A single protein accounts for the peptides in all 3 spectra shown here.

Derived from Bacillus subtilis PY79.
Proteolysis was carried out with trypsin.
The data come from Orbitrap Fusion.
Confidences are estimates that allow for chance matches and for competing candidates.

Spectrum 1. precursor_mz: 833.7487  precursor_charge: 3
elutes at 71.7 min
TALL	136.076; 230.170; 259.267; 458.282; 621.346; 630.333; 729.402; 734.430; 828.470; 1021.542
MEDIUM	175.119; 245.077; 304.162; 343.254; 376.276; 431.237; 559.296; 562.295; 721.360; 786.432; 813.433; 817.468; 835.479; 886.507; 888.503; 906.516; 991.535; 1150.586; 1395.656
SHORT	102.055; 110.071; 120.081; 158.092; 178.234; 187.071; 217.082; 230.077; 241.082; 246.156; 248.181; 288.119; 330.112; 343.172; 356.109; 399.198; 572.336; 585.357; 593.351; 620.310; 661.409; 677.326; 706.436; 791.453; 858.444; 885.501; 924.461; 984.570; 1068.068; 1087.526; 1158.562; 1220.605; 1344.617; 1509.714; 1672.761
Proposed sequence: [TMT6plex]-IDYLTADEEDNYVVAQANAR (99%)
Peak identities: 175.119 (y1), 246.156 (y2), 431.237 (y4), 559.296 (y5), 630.333 (y6), 729.402 (y7), 828.470 (y8), 991.535 (y9), 1220.605 (y11), 343.254 (b1), 458.282 (b2), 621.346 (b3), 734.430 (b4), 835.479 (b5), 906.516 (b6), 1021.542 (b7), 1150.586 (b8), 158.092 (y1-NH3), 343.172 (y3-NH3), 817.468 (b5-H2O), 888.503 (b6-H2O), 593.351 (a3), 706.436 (a4), 187.071 (internal AD), 217.082 (internal DE-CO), 230.077 (internal DN), 245.077 (internal DE), 288.119 (internal TAD), 102.055 (immonium E), 136.076 (immonium Y), 230.170 (cleaved tag)

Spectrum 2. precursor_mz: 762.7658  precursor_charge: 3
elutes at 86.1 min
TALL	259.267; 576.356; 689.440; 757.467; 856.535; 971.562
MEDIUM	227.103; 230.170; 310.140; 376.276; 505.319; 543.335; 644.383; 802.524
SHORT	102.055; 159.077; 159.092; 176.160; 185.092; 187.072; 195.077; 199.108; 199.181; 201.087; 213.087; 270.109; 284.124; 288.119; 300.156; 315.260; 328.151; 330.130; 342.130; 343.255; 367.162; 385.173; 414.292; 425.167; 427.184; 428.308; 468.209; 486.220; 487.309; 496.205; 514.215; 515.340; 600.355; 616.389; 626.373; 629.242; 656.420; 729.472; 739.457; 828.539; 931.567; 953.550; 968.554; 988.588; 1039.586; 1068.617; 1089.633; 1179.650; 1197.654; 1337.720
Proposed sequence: [TMT6plex]-LAETLVDPETGEILAEK[TMT6plex] (99%)
Peak identities: 376.276 (y1), 505.319 (y2), 576.356 (y3), 689.440 (y4), 802.524 (y5), 931.567 (y6), 988.588 (y7), 1089.633 (y8), 343.255 (b1), 414.292 (b2), 543.335 (b3), 644.383 (b4), 757.467 (b5), 856.535 (b6), 971.562 (b7), 1068.617 (b8), 1197.654 (b9), 487.309 (y2-H2O), 626.373 (b4-H2O), 739.457 (b5-H2O), 953.550 (b7-H2O), 1179.650 (b9-H2O), 1337.720 (b11-H2O), 315.260 (a1), 515.340 (a3), 616.389 (a4), 729.472 (a5), 828.539 (a6), 159.077 (internal TG), 185.092 (internal DP-CO), 187.072 (internal GE), 199.108 (internal PE-CO), 201.087 (internal AE), 213.087 (internal DP), 227.103 (internal PE), 270.109 (internal ETG-H2O), 288.119 (internal ETG), 300.156 (internal GEI), 310.140 (internal PET-H2O), 328.151 (internal PET), 342.130 (internal DPE), 385.173 (internal PETG), 514.215 (internal PETGE), 102.055 (immonium E), 230.170 (cleaved tag)

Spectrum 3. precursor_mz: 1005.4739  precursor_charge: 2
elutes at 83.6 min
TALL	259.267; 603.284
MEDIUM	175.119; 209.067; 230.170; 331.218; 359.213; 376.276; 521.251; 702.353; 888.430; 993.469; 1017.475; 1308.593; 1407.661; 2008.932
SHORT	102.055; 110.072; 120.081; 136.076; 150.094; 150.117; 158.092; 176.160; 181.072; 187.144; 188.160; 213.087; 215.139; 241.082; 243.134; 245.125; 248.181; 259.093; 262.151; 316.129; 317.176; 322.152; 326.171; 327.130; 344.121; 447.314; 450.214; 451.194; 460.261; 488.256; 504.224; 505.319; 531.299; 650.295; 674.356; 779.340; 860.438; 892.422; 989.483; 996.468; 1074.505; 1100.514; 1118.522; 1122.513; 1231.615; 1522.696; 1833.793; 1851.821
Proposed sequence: [TMT6plex]-EEDVWETLEEAGMSR (99%)
Peak identities: 175.119 (y1), 262.151 (y2), 450.214 (y4), 521.251 (y5), 650.295 (y6), 779.340 (y7), 892.422 (y8), 993.469 (y9), 1122.513 (y10), 1308.593 (y11), 1407.661 (y12), 1522.696 (y13), 359.213 (b1), 488.256 (b2), 603.284 (b3), 702.353 (b4), 888.430 (b5), 1017.475 (b6), 1118.522 (b7), 1231.615 (b8), 158.092 (y1-NH3), 245.125 (y2-NH3), 504.224 (y5-NH3), 1100.514 (b7-H2O), 331.218 (a1), 460.261 (a2), 674.356 (a4), 860.438 (a5), 989.483 (a6), 996.468 (prec-H2O^2), 187.144 (internal TL-CO), 215.139 (internal TL), 241.082 (internal EE-H2O), 243.134 (internal LE), 259.093 (internal EE), 316.129 (internal WE), 102.055 (immonium E), 230.170 (cleaved tag)

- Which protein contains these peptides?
  DNA-directed RNA polymerase subunit beta (rpoB, P37870).

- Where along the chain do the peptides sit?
  LAETLVDPETGEILAEK (290-306), IDYLTADEEDNYVVAQANAR (561-580), EEDVWETLEEAGMSR (997-1011).

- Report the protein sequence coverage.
  They cover 4% of the protein, 52 of its 1193 residues.